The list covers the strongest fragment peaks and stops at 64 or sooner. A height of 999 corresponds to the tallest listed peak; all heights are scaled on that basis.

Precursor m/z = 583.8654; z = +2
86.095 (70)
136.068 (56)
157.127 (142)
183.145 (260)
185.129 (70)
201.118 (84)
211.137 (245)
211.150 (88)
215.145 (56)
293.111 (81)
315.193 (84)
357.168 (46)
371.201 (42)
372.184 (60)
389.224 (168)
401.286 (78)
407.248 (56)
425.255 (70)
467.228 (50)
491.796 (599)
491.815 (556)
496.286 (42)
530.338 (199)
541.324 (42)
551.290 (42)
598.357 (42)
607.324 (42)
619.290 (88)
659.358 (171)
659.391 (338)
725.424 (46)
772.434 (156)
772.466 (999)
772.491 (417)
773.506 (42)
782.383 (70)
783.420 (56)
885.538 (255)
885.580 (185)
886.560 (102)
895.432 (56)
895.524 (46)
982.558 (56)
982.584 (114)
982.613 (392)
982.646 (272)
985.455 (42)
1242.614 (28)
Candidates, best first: {"ALPILEELLR": 0.99}
Theoretical neutral mass: 1165.7071 Da; Bonds covered: 5 of 9; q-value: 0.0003; Organism: Homo sapiens; Order taken from the database: A1-L2, L5-E6, L8-R10
Interpreted peaks:
86.095 → imm L/I
185.129 → b2+
401.286 → y3+
491.796 → y8++
530.338 → y4+
772.466 → y6+
885.538 → y7+
982.584 → y8+

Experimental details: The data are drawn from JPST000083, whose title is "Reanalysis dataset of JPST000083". Sample source (organism): Homo sapiens. iPSC protein digest analysed without prefractionation on a two-meter monolithic silica C18 capillary column coupled to a TripleTOF 5600; data searched with ProteinPilot, X!Tandem and Comet against UniProt/Swiss-Prot human. Experimental condition: strain: 414C2 induced pluripotent stem cell line; material: cells. Peptides were generated by digestion with trypsin. Acquired on TripleTOF 5600.